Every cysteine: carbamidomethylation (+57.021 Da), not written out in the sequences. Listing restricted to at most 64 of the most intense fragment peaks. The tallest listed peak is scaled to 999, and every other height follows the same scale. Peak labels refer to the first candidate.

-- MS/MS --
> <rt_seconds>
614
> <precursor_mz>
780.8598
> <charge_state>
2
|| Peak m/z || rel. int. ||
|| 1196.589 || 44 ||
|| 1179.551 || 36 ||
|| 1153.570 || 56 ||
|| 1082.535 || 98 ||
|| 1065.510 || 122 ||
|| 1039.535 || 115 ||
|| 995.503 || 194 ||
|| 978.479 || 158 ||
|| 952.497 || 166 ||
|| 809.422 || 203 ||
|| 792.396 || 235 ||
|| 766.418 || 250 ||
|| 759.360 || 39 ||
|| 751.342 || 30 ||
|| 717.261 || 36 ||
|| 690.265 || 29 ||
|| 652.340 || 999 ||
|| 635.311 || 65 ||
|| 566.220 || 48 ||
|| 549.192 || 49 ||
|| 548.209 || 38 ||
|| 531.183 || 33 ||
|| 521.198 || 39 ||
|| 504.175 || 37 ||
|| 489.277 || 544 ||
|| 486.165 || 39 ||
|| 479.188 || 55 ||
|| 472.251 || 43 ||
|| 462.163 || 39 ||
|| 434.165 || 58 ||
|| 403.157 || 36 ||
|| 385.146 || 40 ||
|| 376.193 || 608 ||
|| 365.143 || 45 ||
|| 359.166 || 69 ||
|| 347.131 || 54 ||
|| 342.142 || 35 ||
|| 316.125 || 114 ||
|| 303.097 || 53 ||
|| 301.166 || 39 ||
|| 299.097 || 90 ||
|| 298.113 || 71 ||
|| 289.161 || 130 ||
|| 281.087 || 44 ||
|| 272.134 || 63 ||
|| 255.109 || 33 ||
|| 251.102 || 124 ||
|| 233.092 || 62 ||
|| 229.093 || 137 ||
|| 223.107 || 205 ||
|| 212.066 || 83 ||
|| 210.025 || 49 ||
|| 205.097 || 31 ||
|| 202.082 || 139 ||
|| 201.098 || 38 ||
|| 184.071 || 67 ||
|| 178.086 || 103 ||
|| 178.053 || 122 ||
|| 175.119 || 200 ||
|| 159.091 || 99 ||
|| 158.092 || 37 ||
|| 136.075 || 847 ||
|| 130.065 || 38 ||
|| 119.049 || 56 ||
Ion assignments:
652.34  y5
136.08  immonium Y
376.19  y3
489.28  y4
792.40  y6-17
223.11  a2
809.42  y6
175.12  y1
995.50  y7
978.48  y7-17
202.08  internal-SN
229.09  internal-NN
289.16  y2
251.10  b2
1065.51  y8-17
316.13  internal-SNN
159.09  immonium W
1082.54  y8
298.11  internal-SNN-18
359.17  y3-17
184.07  internal-SN-18
635.31  y5-17
272.13  y2-17
233.09  b2-18
479.19  b4
347.13  b3-18
549.19  b5-17
566.22  b5
365.14  b3
1196.59  y9
472.25  y4-17
462.16  b4-17
548.21  b5-18
201.10  internal-NN-28
158.09  y1-17
403.16  internal-SNNS
1179.55  y9-17
Proposed peptide: YSNNSWR(cit)YLSNR
How sure: 99%
Could also be: none found
Formula: C68H97N21O22
Precursor mass error: -4.3 ppm
Backbone bonds with an ion: 10 of 11
Protein match: Transforming growth factor beta-1 proprotein (TGFB1, P01137)
Position in protein: 174-185
Organism: Homo sapiens
Precursor neutral mass: 1559.705 Da

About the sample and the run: This one is from Homo sapiens. Sample conditions: material: recombinant latency-associated peptide of TGF-beta1; treatment: PAD2 citrullination. Protease for the digest: trypsin. These are HCD spectra.